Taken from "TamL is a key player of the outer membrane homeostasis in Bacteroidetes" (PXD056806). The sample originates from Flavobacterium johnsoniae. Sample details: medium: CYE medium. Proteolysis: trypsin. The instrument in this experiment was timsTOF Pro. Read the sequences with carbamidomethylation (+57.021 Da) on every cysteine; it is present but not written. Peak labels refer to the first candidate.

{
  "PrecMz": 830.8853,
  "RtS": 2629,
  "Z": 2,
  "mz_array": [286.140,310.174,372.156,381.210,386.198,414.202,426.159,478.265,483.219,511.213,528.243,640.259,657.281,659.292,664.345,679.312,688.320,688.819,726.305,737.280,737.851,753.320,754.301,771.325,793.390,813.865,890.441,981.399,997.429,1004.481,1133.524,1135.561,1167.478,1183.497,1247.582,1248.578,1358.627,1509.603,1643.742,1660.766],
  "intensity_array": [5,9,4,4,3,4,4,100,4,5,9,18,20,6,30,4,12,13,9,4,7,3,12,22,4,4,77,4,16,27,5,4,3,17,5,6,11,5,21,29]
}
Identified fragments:
310.174  y(2)
381.210  y(3)
478.265  y(4)
664.345  y(5)
793.390  y(6)
890.441  y(7)
1004.481  y(8)
1133.524  y(9)
1247.582  y(10)
688.320  y(11)^2
737.851  y(12)^2
286.140  b(3)
414.202  b(4)
528.243  b(5)
657.281  b(6)
771.325  b(7)
997.429  b(9)
1183.497  b(10)
679.312  y(11)-18^2
511.213  b(5)-17
640.259  b(6)-17
753.320  b(7)-18
754.301  b(7)-17
1660.766  p
688.819  y(11)^2+i
1248.578  y(10)+i
Suggested sequence: ADVQNENPEWPAYK (very high, 99%)
Formula: C74H105N19O25
Calculated mass: 1659.7529 Da
Precursor mass error: +1.9 ppm
Cleavages seen: 11 of 13
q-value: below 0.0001
Protein's organism: Flavobacterium johnsoniae
Order taken from the database: A1-D2, Y13-K14